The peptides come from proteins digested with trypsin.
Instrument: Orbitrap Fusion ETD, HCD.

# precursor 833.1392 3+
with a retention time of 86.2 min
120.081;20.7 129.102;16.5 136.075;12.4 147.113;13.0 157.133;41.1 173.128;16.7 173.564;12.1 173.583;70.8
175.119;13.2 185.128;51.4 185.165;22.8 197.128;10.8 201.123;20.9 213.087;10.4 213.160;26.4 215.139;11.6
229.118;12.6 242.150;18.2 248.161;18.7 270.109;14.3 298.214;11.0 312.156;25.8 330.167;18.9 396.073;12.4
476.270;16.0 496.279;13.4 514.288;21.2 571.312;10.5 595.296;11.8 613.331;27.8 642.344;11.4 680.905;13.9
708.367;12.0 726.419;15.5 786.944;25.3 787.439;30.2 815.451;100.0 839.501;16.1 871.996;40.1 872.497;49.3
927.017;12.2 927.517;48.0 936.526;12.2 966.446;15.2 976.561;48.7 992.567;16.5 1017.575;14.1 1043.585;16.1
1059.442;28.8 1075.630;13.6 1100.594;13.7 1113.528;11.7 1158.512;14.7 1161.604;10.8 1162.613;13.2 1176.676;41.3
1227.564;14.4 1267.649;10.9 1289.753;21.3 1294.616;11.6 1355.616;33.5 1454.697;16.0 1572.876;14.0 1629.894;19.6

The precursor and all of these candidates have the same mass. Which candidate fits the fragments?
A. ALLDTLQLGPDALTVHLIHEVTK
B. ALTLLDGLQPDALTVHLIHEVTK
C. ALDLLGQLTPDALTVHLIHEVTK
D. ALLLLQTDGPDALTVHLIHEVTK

Answer: A

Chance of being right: 99%
Assignments: 815.451 -> y15^2, 185.128 -> b2, 872.497 -> y16^2 isotope, 976.561 -> y8, 927.517 -> y17-NH3^2, 1176.676 -> y10, 157.133 -> a2, 871.996 -> y16^2, 787.439 -> y14^2 isotope, 613.331 -> y5, 312.156 -> int LDT-H2O, 786.944 -> y14^2, 1289.753 -> y11, 514.288 -> b5, 201.123 -> int TV, 1629.894 -> y15, 330.167 -> int LDT, 248.161 -> y2, 242.150 -> int LQ, 173.128 -> int TV-CO, 129.102 -> y1-H2O, 992.567 -> y18^2, 839.501 -> y7, 476.270 -> y4, 726.419 -> y6, 270.109 -> int GPD, 1572.876 -> y14, 680.905 -> y12^2, 1100.594 -> y20^2, 1075.630 -> y9, 496.279 -> b5-H2O, 147.113 -> y1, 229.118 -> int LD, 927.017 -> y17-H2O^2, 215.139 -> int TL, 298.214 -> b3, 197.128 -> int TL-H2O, 213.087 -> int PD